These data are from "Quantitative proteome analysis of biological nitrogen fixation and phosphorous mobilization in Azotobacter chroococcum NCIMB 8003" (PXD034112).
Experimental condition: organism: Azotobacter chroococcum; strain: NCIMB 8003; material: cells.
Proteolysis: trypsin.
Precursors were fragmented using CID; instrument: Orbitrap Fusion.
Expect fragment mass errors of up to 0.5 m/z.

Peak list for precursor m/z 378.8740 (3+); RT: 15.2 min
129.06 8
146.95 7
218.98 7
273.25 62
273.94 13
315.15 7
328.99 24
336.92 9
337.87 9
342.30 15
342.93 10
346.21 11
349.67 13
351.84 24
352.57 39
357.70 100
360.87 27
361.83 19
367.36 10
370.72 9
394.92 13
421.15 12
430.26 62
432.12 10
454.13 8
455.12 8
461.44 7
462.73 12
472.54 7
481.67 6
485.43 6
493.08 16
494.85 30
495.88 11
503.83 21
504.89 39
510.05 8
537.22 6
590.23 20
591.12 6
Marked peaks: 146.95 y1 +K | 432.12 y3 +RE | 273.25 y4(2+) +L | 337.87 y5(2+) +E | 394.92 y6(2+) +N | 461.44 b4 | 590.23 b5 +E | 352.57 b6(2+) +L | 129.06 y1-H2O | 485.43 y8-H2O(2+) | 430.26 y7(2+) or b7(2+) | 591.12 b5 isotope
ID: M[+15.9949]KANELREK 95%
Elemental formula: C46H83N15O16S; Mass error: +12.2 ppm; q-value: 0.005; Precursor neutral mass: 1133.600 Da